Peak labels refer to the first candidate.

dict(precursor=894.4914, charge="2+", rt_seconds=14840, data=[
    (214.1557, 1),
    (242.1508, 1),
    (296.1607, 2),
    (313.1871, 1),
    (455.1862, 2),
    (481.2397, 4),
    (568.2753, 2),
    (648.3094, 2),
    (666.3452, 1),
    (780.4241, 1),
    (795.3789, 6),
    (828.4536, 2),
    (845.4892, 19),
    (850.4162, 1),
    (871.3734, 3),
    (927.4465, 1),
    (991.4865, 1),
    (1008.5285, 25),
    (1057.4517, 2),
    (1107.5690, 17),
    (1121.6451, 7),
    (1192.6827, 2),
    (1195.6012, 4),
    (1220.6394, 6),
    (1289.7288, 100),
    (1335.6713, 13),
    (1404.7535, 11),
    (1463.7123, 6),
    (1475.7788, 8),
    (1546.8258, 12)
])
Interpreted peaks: a2 = 214.1557; b2 = 242.1508; b3-NH3 = 296.1607; b3 = 313.1871; b5-H2O = 481.2397; b8 = 780.4241; y7-NH3 = 828.4536; y7 = 845.4892; y9 = 1121.6451; y10 = 1192.6827; y11 = 1289.7288; y12 = 1404.7535; y13 = 1475.7788; y14 = 1546.8258
Best hit: QLAADPALYPLFIEAR, probability 99%
PTMs: none
Calculated mass: 1786.9618 Da
Precursor mass error: +3.6 ppm
Share of listed intensity explained: 65%
Source protein: Nuclear associated protein, putative (BN1205_091630, B6KFA1)
Residues: 120-135
Taxon: Toxoplasma gondii
Neutral mass: 1786.968 Da

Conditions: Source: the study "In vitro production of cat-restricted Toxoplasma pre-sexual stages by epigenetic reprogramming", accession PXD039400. Organisms in this study: Homo sapiens and Toxoplasma gondii RH. Conditions of this sample: strain: RH AP2XII-1 mAID / AP2XI-2 mAID; material: infected human foreskin fibroblast cells; genotype: AP2XII-1 and AP2XI-2 conditional double knockdown (auxin-inducible degron); treatment: indole-3-acetic acid (AP2 depletion); time: 48 h; medium: DMEM with 10% fetal bovine serum. Peptides were generated by digestion with trypsin. Note that the instrument was Q Exactive HF.